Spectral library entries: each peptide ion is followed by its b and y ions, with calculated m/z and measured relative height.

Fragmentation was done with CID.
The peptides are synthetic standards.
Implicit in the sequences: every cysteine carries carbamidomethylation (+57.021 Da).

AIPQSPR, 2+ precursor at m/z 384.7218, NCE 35
175.119 ... 1 y1
185.128 ... 71 b2
244.135 ... 1 y4^2
272.172 ... 1 y2
282.181 ... 1 b3
292.661 ... 999 y5^2
349.203 ... 1 y6^2
359.204 ... 6 y3
410.240 ... 3 b4
487.262 ... 3 y4
497.272 ... 1 b5
584.315 ... 238 y5
594.325 ... 1 b6

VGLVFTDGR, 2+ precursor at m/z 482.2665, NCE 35
157.097 ... 12 b2
175.119 ... 3 y1
232.140 ... 49 y2
270.181 ... 262 b3
298.145 ... 4 y5^2
347.167 ... 69 y3
369.250 ... 290 b4
404.222 ... 82 y7^2
432.732 ... 11 y8^2
448.215 ... 235 y4
516.318 ... 100 b5
595.283 ... 999 y5
617.366 ... 20 b6
694.352 ... 357 y6
732.393 ... 42 b7
789.414 ... 4 b8
807.436 ... 49 y7
864.457 ... 54 y8

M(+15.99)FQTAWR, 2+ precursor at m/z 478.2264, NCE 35
175.119 ... 202 y1
267.145 ... 452 y4^2
295.111 ... 430 b2
331.174 ... 38 y5^2
361.198 ... 367 y2
423.170 ... 428 b3
432.235 ... 362 y3
524.217 ... 116 b4
533.283 ... 819 y4
595.254 ... 148 b5
661.342 ... 999 y5
781.334 ... 124 b6
808.410 ... 133 y6

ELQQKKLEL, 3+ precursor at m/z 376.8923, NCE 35
132.102 ... 999 y1
243.134 ... 148 b2
251.665 ... 7 y4^2
261.145 ... 38 y2
314.177 ... 37 b5^2
315.713 ... 212 y5^2
371.193 ... 807 b3
374.229 ... 2 y3
378.224 ... 3 b6^2
379.742 ... 154 y6^2
434.766 ... 208 b7^2
443.771 ... 484 y7^2
499.251 ... 178 b4
499.287 ... 178 b8^2
502.324 ... 70 y4
627.346 ... 59 b5
630.419 ... 2 y5
758.477 ... 1 y6

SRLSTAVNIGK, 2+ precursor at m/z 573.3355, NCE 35
204.134 ... 353 y2
244.140 ... 59 b2
265.668 ... 1 y5^2
273.156 ... 3 b5^2
301.187 ... 16 y6^2
308.674 ... 16 b6^2
317.218 ... 245 y3
357.224 ... 35 b3
358.208 ... 34 b7^2
395.227 ... 6 y8^2
415.230 ... 75 b8^2
431.261 ... 281 y4
444.257 ... 52 b4
471.772 ... 97 b9^2
500.283 ... 40 b10^2
530.330 ... 111 y5
545.304 ... 90 b5
601.367 ... 53 y6
616.341 ... 320 b6
702.414 ... 56 y7
715.410 ... 653 b7
789.446 ... 81 y8
829.453 ... 999 b8
902.531 ... 151 y9
942.537 ... 670 b9
999.558 ... 415 b10

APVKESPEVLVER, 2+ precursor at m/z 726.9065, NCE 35
268.166 ... 86 b3
304.162 ... 18 y2
306.671 ... 2 b6^2
355.198 ... 9 b7^2
396.261 ... 133 b4
403.230 ... 44 y3
421.243 ... 8 y7^2
469.253 ... 10 b9^2
516.314 ... 54 y4
525.303 ... 168 b5
529.280 ... 11 y9^2
575.329 ... 1 b11^2
593.327 ... 584 y10^2
612.335 ... 224 b6
615.382 ... 124 y5
639.851 ... 20 b12^2
642.862 ... 143 y11^2
691.388 ... 282 y12^2
709.388 ... 267 b7
744.425 ... 31 y6
838.430 ... 42 b8
841.478 ... 613 y7
928.510 ... 936 y8
937.499 ... 243 b9
1050.583 ... 40 b10
1057.552 ... 999 y9
1149.651 ... 36 b11
1185.647 ... 240 y10
1278.694 ... 64 b12
1284.716 ... 88 y11
1381.769 ... 2 y12

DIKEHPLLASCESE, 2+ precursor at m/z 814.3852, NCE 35
229.118 ... 2 b2
235.092 ... 12 y2
357.213 ... 40 b3
364.135 ... 34 y3
417.229 ... 5 b7^2
486.256 ... 72 b4
509.290 ... 17 b9^2
524.166 ... 116 y4
552.806 ... 22 b10^2
571.761 ... 6 y10^2
611.198 ... 205 y5
623.315 ... 630 b5
632.821 ... 47 b11^2
636.282 ... 12 y11^2
682.235 ... 277 y6
697.343 ... 223 b12^2
700.330 ... 343 y12^2
720.367 ... 34 b6
740.859 ... 287 b13^2
756.872 ... 830 y13^2
795.319 ... 265 y7
833.452 ... 303 b7
908.403 ... 62 y8
946.536 ... 760 b8
1005.456 ... 999 y9
1017.573 ... 722 b9
1104.605 ... 228 b10
1142.515 ... 122 y10
1264.635 ... 90 b11
1271.557 ... 79 y11
1393.678 ... 74 b12
1399.652 ... 34 y12
1480.710 ... 7 b13

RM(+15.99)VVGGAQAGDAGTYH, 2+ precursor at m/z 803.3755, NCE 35
304.144 ... 4 b2
319.140 ... 189 y2
403.212 ... 26 b3
408.213 ... 15 b8^2
420.188 ... 40 y3
460.199 ... 5 y9^2
472.243 ... 10 b10^2
477.209 ... 161 y4
495.717 ... 16 y10^2
502.281 ... 101 b4
524.228 ... 15 y11^2
529.756 ... 41 b11^2
548.246 ... 962 y5
559.302 ... 32 b5
565.275 ... 30 b12^2
593.785 ... 11 b13^2
616.324 ... 26 b6
644.309 ... 47 b14^2
651.807 ... 2 y14^2
663.273 ... 82 y6
687.361 ... 103 b7
720.295 ... 185 y7
725.325 ... 53 y15^2
725.841 ... 53 b15^2
791.332 ... 126 y8
815.419 ... 109 b8
886.456 ... 201 b9
919.390 ... 16 y9
943.478 ... 64 b10
990.428 ... 29 y10
1047.449 ... 49 y11
1058.505 ... 999 b11
1104.470 ... 183 y12
1129.542 ... 228 b12
1186.563 ... 73 b13
1203.539 ... 35 y13
1287.611 ... 239 b14
1449.643 ... 35 y15
1450.674 ... 571 b15

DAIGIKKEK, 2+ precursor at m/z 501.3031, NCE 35
147.113 ... 63 y1
187.071 ... 148 b2
276.155 ... 86 y2
299.682 ... 26 b6^2
300.155 ... 128 b3
323.218 ... 7 y5^2
351.729 ... 128 y6^2
357.177 ... 310 b4
404.250 ... 166 y3
408.271 ... 728 y7^2
428.250 ... 168 b8^2
443.790 ... 999 y8^2
470.261 ... 518 b5
532.345 ... 316 y4
598.356 ... 63 b6
645.429 ... 114 y5
702.451 ... 879 y6
726.451 ... 202 b7
815.535 ... 198 y7
855.493 ... 356 b8
886.572 ... 2 y8

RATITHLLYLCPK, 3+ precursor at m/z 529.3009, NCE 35
165.100 ... 1 b3^2
228.146 ... 7 b2
244.166 ... 61 y2
259.144 ... 2 y4^2
272.166 ... 7 b5^2
329.193 ... 13 b3
340.675 ... 966 y5^2
340.696 ... 966 b6^2
397.217 ... 727 y6^2
397.238 ... 727 b7^2
404.196 ... 83 y3
442.277 ... 53 b4
453.760 ... 534 y7^2
453.780 ... 534 b8^2
517.280 ... 171 y4
522.289 ... 111 y8^2
535.311 ... 92 b9^2
543.325 ... 229 b5
572.813 ... 17 y9^2
591.853 ... 51 b10^2
629.355 ... 12 y10^2
671.869 ... 68 b11^2
680.344 ... 999 y5
680.384 ... 999 b6
715.397 ... 15 y12^2
720.395 ... 18 b12^2
793.428 ... 796 y6
793.468 ... 796 b7
906.512 ... 266 y7
906.552 ... 266 b8
1043.571 ... 5 y8
1069.615 ... 5 b9
1144.618 ... 1 y9
1182.699 ... 5 b10

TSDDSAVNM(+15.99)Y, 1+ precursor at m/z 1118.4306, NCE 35
329.117 ... 82 y2
419.141 ... 99 b4
443.159 ... 907 y3
506.173 ... 40 b5
542.228 ... 445 y4
577.210 ... 161 b6
613.265 ... 266 y5
676.278 ... 669 b7
700.297 ... 225 y6
790.321 ... 273 b8
815.324 ... 111 y7
930.351 ... 163 y8
937.357 ... 999 b9
1017.383 ... 16 y9